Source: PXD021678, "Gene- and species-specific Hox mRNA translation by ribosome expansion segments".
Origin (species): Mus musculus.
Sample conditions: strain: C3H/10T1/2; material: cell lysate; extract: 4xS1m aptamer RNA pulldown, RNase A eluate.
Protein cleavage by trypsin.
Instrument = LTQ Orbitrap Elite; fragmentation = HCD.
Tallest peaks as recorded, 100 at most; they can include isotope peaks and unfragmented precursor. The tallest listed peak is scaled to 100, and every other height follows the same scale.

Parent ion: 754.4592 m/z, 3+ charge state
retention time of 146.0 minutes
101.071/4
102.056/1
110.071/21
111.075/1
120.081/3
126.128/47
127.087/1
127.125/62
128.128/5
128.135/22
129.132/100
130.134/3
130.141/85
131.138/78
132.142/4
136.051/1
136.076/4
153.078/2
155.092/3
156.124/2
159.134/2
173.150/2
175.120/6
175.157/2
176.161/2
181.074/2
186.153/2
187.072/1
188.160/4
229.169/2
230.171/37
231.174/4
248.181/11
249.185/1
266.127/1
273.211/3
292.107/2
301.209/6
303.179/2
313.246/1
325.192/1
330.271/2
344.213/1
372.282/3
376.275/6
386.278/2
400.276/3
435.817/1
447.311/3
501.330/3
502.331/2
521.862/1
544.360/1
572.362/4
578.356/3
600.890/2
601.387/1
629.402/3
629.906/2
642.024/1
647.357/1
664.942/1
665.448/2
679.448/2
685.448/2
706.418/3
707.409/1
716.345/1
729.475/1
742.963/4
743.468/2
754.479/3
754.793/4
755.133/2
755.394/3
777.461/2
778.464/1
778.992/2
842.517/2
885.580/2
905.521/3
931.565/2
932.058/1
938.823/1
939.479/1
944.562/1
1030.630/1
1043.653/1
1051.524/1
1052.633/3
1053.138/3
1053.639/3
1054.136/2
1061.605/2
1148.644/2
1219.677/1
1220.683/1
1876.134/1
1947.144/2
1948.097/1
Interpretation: [+229.1629]-AVTALK[+229.1629]ASGVQAQMAK[+229.1629] [secure]
Formula: C91[13C]12H180N23[15N]3O27S
Matched intensity: 79%
Cleavages seen: 15 of 15
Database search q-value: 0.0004
Observed mass: 2260.356 Da
Stretches of unproven order: none
Explained peaks: 376.275 [y1]; 447.311 [y2]; 578.356 [y3]; 706.418 [y4]; 777.461 [y5]; 905.521 [y6]; 1061.605 [y8]; 1148.644 [y9]; 1219.677 [y10]; 931.565 [y14 2+]; 301.209 [b1]; 400.276 [b2]; 501.330 [b3]; 572.362 [b4]; 685.448 [b5]; 521.862 [b6 2+]; 600.890 [b8 2+]; 629.402 [b9 2+]; 742.963 [b11 2+]; 842.517 [b13 2+]; 273.211 [a1]; 372.282 [a2]; 101.071 [Q immonium]; 230.171 [tag ion]; 126.128 [reporter]; 127.125 [reporter]; 128.128 [reporter]; 128.135 [reporter]; 129.132 [reporter]; 130.134 [reporter]; 130.141 [reporter]; 131.138 [reporter]; 132.142 [reporter iso1]; 231.174 [tag ion iso1]; 502.331 [b3 iso1]; 601.387 [b8 2+ iso1]; 629.906 [b9 2+ iso1]; 743.468 [b11 2+ iso1]; 778.464 [y5 iso1]; 932.058 [y14 2+ iso1]; 1220.683 [y10 iso1]